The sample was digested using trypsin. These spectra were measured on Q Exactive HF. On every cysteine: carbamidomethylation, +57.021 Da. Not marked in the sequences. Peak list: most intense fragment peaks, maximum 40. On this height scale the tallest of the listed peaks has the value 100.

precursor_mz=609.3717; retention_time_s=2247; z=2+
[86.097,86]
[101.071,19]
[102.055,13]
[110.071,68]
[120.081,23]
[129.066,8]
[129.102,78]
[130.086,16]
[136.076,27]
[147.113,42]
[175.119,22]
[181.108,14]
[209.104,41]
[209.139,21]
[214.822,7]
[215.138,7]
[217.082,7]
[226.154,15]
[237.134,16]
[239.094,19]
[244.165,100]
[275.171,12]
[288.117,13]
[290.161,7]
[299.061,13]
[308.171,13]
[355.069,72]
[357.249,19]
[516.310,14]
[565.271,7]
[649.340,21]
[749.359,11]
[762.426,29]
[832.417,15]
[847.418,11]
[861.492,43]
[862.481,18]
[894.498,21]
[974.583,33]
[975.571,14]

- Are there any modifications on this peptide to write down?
  None to report.

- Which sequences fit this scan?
  HAVQGGVIVIPK
Probability: 99%
Next best: n/a

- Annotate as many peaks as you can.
  86.097 (L/I immonium) | 101.071 (Q immonium) | 110.071 (H immonium) | 129.102 (y1-H2O) | 130.086 (y1-NH3) | 147.113 (y1) | 181.108 (a2) | 209.104 (b2) | 226.154 (y2-H2O) | 244.165 (y2) | 290.161 (b3-H2O) | 308.171 (b3) | 357.249 (y3) | 649.340 (b7) | 762.426 (b8) | 861.492 (b9) | 974.583 (b10)

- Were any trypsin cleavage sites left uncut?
  None present.

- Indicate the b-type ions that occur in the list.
  b2, b3, b7, b8, b9 and b10.

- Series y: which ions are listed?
  y1, y2 and y3.

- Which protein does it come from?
  NADP-dependent oxidoreductase domain-containing protein (A0A7M7J2H6), residues 287 to 298.